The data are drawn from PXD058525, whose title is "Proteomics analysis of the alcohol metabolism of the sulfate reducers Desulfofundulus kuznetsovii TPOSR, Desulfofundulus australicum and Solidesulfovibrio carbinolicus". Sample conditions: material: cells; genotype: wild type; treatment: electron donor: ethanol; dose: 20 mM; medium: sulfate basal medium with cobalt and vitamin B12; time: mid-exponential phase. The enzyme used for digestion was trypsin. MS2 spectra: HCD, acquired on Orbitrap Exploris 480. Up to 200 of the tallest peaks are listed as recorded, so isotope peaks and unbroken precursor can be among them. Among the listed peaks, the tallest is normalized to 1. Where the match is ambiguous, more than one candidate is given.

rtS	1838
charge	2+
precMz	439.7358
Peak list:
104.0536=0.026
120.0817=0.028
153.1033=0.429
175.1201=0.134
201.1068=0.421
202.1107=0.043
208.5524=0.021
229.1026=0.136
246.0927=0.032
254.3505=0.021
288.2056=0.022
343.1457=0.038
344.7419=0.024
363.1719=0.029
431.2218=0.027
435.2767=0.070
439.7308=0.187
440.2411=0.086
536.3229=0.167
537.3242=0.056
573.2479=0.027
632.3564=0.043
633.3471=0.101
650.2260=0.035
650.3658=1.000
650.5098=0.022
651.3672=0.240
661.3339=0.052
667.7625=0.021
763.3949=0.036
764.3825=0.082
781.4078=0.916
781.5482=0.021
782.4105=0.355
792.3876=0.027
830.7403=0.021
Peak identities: 104.0536 is immonium M, 120.0817 is immonium F, 175.1201 is y1, 201.1068 is a2, 202.1107 is a2 13C, 229.1026 is b2, 246.0927 is MN internal, 288.2056 is y2, 343.1457 is b3, 363.1719 is NTF internal, 431.2218 is prec-NH3 2+, 435.2767 is y3, 439.7308 is prec 2+, 536.3229 is y4, 537.3242 is y4 13C, 573.2479 is b5-H2O, 632.3564 is y5-H2O, 650.3658 is y5, 651.3672 is y5 13C, 763.3949 is y6-H2O, 764.3825 is y6-NH3, 781.4078 is y6, 782.4105 is y6 13C
Suggested sequence: PMNTFLR
Probability: 0.99
Close rivals: n/a
Formula: C39H63N11O10S | Calculated monoisotopic mass: 877.4480 Da | Precursor mass error: +10.3 ppm | Share of listed intensity explained: 82% | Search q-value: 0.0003 | Peptide ends: one end was not made by the enzyme | Order not fixed by the main ion series: none